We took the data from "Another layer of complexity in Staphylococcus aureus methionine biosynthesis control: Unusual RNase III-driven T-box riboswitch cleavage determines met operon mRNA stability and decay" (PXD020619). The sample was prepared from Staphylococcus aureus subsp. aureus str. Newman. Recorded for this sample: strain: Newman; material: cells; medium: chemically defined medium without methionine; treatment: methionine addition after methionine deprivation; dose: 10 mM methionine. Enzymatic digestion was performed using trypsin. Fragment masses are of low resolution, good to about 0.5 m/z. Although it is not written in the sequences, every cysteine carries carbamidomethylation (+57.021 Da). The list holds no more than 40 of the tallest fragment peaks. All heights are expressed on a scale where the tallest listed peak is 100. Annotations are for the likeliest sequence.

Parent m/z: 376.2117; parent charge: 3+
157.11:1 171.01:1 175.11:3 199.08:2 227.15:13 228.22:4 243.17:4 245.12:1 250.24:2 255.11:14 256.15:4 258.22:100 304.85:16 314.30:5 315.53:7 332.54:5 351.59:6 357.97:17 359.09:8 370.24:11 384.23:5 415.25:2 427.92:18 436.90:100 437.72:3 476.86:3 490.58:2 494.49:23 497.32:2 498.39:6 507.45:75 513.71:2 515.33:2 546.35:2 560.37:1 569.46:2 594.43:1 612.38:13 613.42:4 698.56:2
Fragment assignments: y1 +R 175.11, y4 +ALR 515.33, y4 2+ 258.22, y7 2+ +ELD 436.90, y8 2+ +D 494.49, b2 +[+26.0157]-LD 255.11, b3 +E 384.23, b4 +L 497.32, b5 +D 612.38, b8 2+ +ALR 476.86, y2-NH3 314.30, y7-H2O 2+ 427.92, a2 227.15, p-H2O 3+ 370.24, b5 13C 613.42
Call: [+26.0157]-LDELDALRR
Estimated confidence: fairly confident, 85%
Close rivals: none
Mods: an acetaldehyde adduct on the N-terminus | Calculated mass: 1125.6142 Da | Precursor error: -0.8 ppm | Matched intensity: 64% | Backbone bonds with an ion: 6 of 8 | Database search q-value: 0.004 | Protein: 5-methyltetrahydropteroyltriglutamate--homocysteine methyltransferase (metE, A6QE38) | Protein positions: 348-356 | Taxon: Staphylococcus aureus